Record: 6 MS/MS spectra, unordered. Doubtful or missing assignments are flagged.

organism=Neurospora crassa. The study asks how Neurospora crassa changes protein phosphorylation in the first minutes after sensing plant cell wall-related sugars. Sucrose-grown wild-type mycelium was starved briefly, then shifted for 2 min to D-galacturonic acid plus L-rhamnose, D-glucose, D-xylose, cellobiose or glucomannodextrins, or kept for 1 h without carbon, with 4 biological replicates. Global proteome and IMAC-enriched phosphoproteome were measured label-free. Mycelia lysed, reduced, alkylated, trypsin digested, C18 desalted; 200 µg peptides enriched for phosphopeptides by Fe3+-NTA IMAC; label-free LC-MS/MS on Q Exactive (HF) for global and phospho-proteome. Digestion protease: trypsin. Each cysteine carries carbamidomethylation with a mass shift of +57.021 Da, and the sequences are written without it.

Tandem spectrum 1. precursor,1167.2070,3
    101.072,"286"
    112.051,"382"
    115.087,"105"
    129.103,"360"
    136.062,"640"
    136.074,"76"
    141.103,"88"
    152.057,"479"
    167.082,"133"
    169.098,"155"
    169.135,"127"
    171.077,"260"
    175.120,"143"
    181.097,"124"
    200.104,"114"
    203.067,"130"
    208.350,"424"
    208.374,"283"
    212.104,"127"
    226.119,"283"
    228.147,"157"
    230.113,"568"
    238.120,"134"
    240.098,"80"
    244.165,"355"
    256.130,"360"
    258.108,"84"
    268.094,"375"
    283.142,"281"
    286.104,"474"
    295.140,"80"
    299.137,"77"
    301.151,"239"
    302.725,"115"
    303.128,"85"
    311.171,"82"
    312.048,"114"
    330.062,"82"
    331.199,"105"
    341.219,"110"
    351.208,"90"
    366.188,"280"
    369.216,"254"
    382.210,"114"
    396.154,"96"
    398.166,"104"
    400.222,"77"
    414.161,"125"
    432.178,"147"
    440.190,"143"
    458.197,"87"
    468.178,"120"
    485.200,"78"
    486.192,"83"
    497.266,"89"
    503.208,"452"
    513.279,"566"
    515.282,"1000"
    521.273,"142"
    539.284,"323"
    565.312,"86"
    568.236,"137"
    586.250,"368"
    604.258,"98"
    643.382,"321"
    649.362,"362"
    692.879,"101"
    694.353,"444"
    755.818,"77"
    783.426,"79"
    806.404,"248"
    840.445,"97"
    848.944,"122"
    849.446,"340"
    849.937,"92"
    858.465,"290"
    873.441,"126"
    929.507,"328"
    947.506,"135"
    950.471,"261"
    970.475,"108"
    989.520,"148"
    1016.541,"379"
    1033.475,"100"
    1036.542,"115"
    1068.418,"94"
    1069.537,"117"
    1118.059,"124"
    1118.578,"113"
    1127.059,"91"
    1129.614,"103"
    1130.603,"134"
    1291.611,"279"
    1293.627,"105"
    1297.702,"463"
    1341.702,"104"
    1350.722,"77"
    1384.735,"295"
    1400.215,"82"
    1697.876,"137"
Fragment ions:
* 244.165 = y2
* 331.199 = y3
* 515.282 = y5
* 643.382 = y6
* 858.465 = y8
* 929.507 = y9
* 1016.541 = y10
* 1129.614 = y11
* 565.312 = y11++
* 1297.702 = y13
* 649.362 = y13++
* 1384.735 = y14
* 692.879 = y14++
* 1697.876 = y17
* 849.446 = y17++
* 947.506 = y19++
* 203.067 = b2
* 432.178 = b4
* 503.208 = b5
* 604.258 = b6
* 129.103 = y1-H2O
* 400.222 = y4-H2O
* 497.266 = y5-H2O
* 840.445 = y8-H2O
* 783.426 = y16-H2O++
* 989.520 = y20-NH3++
* 286.104 = b3-H2O
* 414.161 = b4-H2O
* 485.200 = b5-H2O
* 486.192 = b5-NH3
* 586.250 = b6-H2O
* 238.120 = internal SPA-H2O
* 256.130 = internal SPA
* 283.142 = internal TQA-H2O
* 301.151 = internal TQA
* 311.171 = internal PVN
* 369.216 = internal SPAL
* 382.210 = internal PVNA
* 101.072 = Imm-Q
Top candidate: DSTQATPS[Phospho]ALST[Phospho]PSTPVNAQSPALSASQKPSSPK isolated at M+1 (speculative); or DSTQATPS[Phospho]ALS[Phospho]TPSTPVNAQSPALSASQKPSSPK isolated at M+1 (speculative); or DSTQATPSALS[Phospho]T[Phospho]PSTPVNAQSPALSASQKPSSPK isolated at M+1 (speculative); or DSTQATPSALS[Phospho]TPST[Phospho]PVNAQSPALSASQKPSSPK isolated at M+1 (speculative)
Same sequence; the site is what is uncertain.
Observed mass: 3498.599 Da (M+1 peak)

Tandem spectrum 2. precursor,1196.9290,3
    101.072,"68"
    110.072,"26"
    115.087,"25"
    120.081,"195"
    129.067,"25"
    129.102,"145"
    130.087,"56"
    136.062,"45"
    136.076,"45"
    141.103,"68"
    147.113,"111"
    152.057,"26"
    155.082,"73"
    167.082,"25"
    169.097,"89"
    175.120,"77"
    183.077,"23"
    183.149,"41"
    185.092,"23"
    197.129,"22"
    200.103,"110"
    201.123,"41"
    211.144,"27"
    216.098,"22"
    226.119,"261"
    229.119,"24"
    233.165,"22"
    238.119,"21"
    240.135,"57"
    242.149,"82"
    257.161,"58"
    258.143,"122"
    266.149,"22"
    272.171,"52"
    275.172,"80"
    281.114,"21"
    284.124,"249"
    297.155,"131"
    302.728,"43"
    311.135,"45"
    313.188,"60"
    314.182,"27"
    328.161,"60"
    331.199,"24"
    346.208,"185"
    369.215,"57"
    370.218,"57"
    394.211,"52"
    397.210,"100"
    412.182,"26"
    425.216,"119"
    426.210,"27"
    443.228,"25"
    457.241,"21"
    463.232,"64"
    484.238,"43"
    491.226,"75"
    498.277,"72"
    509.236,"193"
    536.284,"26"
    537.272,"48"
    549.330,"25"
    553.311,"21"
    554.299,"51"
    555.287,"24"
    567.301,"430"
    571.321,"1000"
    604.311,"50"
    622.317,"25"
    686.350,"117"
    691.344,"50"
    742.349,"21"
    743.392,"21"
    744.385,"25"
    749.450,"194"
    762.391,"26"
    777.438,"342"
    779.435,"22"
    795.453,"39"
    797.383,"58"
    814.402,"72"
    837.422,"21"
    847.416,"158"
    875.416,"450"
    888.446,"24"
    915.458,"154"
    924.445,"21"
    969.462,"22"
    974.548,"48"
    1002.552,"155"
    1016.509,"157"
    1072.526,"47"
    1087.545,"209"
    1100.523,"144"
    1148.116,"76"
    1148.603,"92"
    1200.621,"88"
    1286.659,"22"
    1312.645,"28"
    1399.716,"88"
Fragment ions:
* 175.120 = y1
* 888.446 = y7
* 1072.526 = y9
* 875.416 = b16++
* 974.548 = y9-H3PO4
* 1087.545 = y22-NH3++
* 915.458 = b17-NH3++
* 101.072 = a1
* 110.072 = Imm-H
* 120.081 = Imm-F
Top candidate: QQHQQQHQAPANAPKGPAAASIPTGPSS[Phospho]KGFTIR isolated at M+2 (speculative); or QQHQQQHQAPANAPKGPAAASIPTGPSSKGFT[Phospho]IR isolated at M+2 (speculative); or QQHQQQHQAPANAPKGPAAASIPTGPS[Phospho]SKGFTIR isolated at M+2 (speculative)
Same sequence; the site is what is uncertain.
Observed mass: 3587.765 Da (M+2 peak)

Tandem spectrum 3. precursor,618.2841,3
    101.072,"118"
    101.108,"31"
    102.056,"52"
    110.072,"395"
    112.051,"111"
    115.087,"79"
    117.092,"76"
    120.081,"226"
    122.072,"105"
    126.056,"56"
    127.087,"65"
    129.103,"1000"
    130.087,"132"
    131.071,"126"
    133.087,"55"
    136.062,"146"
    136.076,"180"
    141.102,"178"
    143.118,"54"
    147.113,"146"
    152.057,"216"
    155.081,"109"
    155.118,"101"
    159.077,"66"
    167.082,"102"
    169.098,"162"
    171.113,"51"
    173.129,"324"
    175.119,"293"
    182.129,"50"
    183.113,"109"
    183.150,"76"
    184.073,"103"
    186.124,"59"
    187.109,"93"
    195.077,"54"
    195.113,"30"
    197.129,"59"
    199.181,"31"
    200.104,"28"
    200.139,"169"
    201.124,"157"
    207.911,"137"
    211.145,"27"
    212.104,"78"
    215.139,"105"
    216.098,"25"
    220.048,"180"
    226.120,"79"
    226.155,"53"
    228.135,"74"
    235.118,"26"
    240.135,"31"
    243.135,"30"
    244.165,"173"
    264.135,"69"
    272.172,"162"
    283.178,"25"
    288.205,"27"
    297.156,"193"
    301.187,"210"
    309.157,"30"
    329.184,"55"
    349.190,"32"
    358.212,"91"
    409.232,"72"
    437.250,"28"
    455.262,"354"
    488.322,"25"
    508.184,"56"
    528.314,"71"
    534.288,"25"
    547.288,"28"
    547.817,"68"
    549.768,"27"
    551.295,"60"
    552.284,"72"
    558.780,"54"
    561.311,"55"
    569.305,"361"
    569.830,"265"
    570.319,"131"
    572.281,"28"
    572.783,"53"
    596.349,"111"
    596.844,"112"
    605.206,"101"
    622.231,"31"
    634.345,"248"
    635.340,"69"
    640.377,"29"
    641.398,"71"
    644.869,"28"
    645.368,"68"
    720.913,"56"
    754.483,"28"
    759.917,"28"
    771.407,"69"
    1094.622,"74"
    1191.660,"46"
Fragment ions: nothing assigned
Top candidate: unassigned
Observed mass: 1851.830 Da

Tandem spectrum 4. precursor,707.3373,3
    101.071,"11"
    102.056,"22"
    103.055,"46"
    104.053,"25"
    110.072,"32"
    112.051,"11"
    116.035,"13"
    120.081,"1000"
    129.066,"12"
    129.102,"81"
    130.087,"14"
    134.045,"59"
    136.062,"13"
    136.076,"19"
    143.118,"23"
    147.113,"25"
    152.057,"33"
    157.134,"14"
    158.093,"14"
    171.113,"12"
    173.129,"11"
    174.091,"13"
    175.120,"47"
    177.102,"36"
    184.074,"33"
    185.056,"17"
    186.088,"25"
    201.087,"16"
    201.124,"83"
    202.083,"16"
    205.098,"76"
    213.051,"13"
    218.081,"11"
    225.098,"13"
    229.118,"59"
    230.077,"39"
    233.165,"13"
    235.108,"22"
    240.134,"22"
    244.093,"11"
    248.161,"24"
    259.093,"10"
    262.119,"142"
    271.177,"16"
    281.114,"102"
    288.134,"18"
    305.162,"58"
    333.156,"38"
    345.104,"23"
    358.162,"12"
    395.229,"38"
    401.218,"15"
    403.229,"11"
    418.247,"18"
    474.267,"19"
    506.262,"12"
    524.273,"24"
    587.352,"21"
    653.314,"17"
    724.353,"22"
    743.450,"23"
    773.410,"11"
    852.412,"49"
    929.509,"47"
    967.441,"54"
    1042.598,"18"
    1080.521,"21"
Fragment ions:
* 147.113 = y1
* 248.161 = y2
* 395.229 = y3
* 524.273 = y4
* 653.314 = y5
* 724.353 = y6
* 852.412 = y8
* 967.441 = y9
* 1080.521 = y10
* 129.102 = y1-H2O
* 130.087 = y1-NH3
* 506.262 = y4-H2O
* 101.071 = internal GA-CO
* 129.066 = internal GA
* 143.118 = internal IG-CO
* 171.113 = internal IG
* 177.102 = internal FG-CO
* 186.088 = internal GGA
* 201.087 = internal AE
* 201.124 = internal LD-CO
* 205.098 = internal FG
* 229.118 = internal LD
* 244.093 = internal DGA
* 259.093 = internal EE
* 262.119 = internal FGG
* 333.156 = internal FGGA
* 102.056 = Imm-E
* 120.081 = Imm-F
Top candidate: LT[Phospho]IGSRFGGALDGAAEEFTK (tentative); or LTIGS[Phospho]RFGGALDGAAEEFTK (tentative)
Same sequence; the site is what is uncertain.
Observed mass: 2118.990 Da

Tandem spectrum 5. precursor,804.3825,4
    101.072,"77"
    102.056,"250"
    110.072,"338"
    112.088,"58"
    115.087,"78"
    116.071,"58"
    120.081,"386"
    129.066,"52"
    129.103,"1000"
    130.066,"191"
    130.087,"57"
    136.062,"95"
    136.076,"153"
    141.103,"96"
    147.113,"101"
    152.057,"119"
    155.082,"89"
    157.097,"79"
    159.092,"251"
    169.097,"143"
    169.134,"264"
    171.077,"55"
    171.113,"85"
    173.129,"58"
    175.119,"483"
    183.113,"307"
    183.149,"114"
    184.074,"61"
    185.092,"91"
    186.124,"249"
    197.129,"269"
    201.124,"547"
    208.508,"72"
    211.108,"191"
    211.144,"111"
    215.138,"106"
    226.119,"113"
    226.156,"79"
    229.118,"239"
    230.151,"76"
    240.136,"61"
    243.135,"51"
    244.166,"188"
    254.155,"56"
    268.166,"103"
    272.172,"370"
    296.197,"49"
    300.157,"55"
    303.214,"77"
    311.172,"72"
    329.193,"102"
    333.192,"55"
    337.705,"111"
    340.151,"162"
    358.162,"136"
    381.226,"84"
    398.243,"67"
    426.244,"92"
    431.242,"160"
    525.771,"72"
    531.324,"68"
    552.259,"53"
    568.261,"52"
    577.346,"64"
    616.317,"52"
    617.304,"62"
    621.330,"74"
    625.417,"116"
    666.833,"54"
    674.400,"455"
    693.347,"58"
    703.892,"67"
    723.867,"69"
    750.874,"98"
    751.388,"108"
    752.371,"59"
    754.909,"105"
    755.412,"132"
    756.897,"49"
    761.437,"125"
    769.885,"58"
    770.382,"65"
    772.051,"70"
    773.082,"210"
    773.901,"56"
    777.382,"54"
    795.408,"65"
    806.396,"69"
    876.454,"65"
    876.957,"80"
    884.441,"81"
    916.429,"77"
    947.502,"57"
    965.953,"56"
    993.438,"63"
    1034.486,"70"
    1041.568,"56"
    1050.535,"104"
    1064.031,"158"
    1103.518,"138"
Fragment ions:
* 175.119 = y1
* 303.214 = y2
* 531.324 = y4
* 1034.486 = y8
* 229.118 = b2
* 358.162 = b3
* 1103.518 = y9-H3PO4
* 552.259 = y9-H3PO4++
* 666.833 = y11-H3PO4++
* 750.874 = y13-H3PO4++
* 916.429 = y16-H3PO4++
* 965.953 = y17-H3PO4++
* 1064.031 = y19-H3PO4++
* 211.108 = b2-H2O
* 340.151 = b3-H2O
* 568.261 = b5-H2O
* 102.056 = a1
* 201.124 = a2
* 296.197 = internal PVV
* 300.157 = internal LDA
* 333.192 = internal FGK
* 101.072 = Imm-Q
* 112.088 = Imm-R-NH3
* 120.081 = Imm-F
Top candidate: EVELDAFGKPVVSDEPATKS[Phospho]EQMDEVKR isolated at M+1 (firm)
Modifications: phosphorylation on S20
Backbone bonds with an ion: 6 of 27
Observed mass: 3213.501 Da (M+1 peak)

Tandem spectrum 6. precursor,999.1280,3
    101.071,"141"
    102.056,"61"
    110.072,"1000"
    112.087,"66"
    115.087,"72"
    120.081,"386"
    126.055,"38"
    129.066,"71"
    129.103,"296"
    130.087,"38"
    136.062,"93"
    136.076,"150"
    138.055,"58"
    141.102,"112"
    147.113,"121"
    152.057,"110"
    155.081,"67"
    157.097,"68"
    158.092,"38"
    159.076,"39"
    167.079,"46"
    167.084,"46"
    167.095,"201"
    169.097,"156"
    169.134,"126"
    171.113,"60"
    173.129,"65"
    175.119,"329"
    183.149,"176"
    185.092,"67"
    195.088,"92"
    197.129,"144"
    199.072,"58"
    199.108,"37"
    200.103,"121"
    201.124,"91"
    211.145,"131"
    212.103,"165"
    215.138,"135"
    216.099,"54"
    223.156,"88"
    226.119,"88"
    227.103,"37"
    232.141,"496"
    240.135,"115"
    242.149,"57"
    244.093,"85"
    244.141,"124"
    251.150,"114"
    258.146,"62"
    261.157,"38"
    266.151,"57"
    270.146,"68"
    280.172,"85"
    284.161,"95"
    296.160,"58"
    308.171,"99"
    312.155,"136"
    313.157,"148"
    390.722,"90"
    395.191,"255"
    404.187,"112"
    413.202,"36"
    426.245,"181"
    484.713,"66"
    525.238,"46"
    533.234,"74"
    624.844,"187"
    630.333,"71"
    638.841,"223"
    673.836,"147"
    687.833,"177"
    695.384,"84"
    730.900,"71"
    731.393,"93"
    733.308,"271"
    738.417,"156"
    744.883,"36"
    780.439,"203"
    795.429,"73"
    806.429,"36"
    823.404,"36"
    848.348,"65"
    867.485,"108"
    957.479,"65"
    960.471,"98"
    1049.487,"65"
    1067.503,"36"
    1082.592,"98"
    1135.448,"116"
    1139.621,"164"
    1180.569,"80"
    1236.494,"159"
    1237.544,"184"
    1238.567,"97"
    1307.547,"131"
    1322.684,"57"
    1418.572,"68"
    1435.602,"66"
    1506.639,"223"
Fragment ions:
* 175.119 = y1
* 232.141 = y2
* 404.187 = y4
* 533.234 = y5
* 733.308 = y7
* 848.348 = y8
* 1135.448 = y11
* 1236.494 = y12
* 1307.547 = y13
* 1435.602 = y14
* 1506.639 = y15
* 244.141 = b2
* 484.713 = b8++
* 1067.503 = b9
* 1180.569 = b10
* 687.833 = b12++
* 158.092 = y1-NH3
* 1418.572 = y14-NH3
* 313.157 = b3-H3PO4
* 426.245 = b4-H3PO4
* 1049.487 = b9-H2O
* 525.238 = b9-H2O++
* 1082.592 = b10-H3PO4
* 1139.621 = b11-H3PO4
* 638.841 = b12-H3PO4++
* 695.384 = b13-H3PO4++
* 730.900 = b14-H3PO4++
* 308.171 = internal LGH
* 101.071 = Imm-Q
* 102.056 = Imm-E
* 110.072 = Imm-H
* 112.087 = Imm-R-NH3
Top candidate: RSS[Phospho]ISQQTVLGHIAQATGTEDAEEGDGR isolated at M+2 (fair); or RS[Phospho]SISQQTVLGHIAQATGTEDAEEGDGR isolated at M+2 (speculative); or RSSIS[Phospho]QQTVLGHIAQATGTEDAEEGDGR isolated at M+2 (speculative)
Same sequence; the site is what is uncertain.
Observed mass: 2994.362 Da (M+2 peak)